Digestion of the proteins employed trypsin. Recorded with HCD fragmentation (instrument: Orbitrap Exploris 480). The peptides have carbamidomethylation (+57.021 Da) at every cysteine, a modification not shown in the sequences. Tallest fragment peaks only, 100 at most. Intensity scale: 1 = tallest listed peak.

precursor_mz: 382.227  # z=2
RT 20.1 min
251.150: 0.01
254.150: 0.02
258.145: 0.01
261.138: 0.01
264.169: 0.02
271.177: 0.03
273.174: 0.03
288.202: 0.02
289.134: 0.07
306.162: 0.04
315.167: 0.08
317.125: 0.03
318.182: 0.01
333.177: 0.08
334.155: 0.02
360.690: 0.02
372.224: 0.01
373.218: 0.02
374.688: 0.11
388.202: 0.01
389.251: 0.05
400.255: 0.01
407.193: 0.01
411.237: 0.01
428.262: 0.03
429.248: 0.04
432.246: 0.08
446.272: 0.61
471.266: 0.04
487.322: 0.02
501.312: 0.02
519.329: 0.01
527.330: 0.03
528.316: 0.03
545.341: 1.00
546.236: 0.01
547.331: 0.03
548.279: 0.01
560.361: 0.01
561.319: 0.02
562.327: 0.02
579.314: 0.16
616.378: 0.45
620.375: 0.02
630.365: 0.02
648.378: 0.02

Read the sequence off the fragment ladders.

Taking the precursor at m/z 382.227 with its charge of 2+, we get a neutral mass of 762.439 Da.

y series, read from the C-terminus, beginning at water plus a proton (19.018):
y2 288.202: +269.184 = perhaps L/I + R (order unknown)
y3 389.251: +101.049 = T
y4 446.272: +57.021 = G
y5 545.341: +99.069 = V
y6 616.378: +71.037 = A
From the final y ion to the whole peptide (MH+): 147.07 = F

These singly charged ions give only part of the sequence: FAVGT(269.184 Da).

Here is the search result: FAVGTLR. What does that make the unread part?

LR weighs 269.185, for the gap of 269.184.
Peptide mass: 762.439 Da (calculated).

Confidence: 99%
Fragment ions: {"258.145": "int VGT", "264.169": "y5-18^2", "271.177": "y2-17", "273.174": "y5^2", "288.202": "y2", "318.182": "b3", "372.224": "y3-17", "373.218": "prec-18^2", "389.251": "y3", "428.262": "y4-18", "429.248": "y4-17", "446.272": "y4", "527.330": "y5-18", "528.316": "y5-17", "545.341": "y5", "616.378": "y6"}